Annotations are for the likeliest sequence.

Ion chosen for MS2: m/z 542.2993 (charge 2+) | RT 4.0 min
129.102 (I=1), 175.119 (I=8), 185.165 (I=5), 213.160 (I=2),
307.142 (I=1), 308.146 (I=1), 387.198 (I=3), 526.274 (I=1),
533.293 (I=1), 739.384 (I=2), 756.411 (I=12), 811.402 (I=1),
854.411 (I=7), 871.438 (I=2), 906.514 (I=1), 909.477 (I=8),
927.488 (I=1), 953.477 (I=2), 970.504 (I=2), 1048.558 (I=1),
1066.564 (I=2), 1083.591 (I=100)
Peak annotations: [(1083.591, "precursor"), (756.411, "y(6)"), (909.477, "b(8)"), (175.119, "y(1)"), (854.411, "y(7)-NH3"), (185.165, "a(2)"), (387.198, "y(3)"), (871.438, "y(7)"), (739.384, "y(6)-NH3"), (953.477, "y(8)-NH3"), (970.504, "y(8)"), (213.160, "b(2)"), (526.274, "y(4)-NH3"), (533.293, "precursor-H2O++")]
Putative peptide: IVDNVRPDR (very high)
Mods: none | Precursor error: +0.7 ppm | Intensity explained: 93% | Backbone bonds with an ion: 5 of 8 | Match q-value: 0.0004 | Stretches of unproven order: N4-R6, P7-D8

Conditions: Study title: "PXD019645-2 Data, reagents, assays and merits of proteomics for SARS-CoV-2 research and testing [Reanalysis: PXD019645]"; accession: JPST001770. The study provides deep-scale proteomes of cell lines used in SARS-CoV-2 research (Calu-3, Caco-2, ACE2-transfected A549 and Vero E6) and follows proteome changes in Vero E6 cells on viral infection. It also builds spectral libraries for DIA and PRM assays of SARS-CoV-2 proteins. The protein sample was treated with trypsin for digestion. Instrument | Orbitrap Fusion Lumos.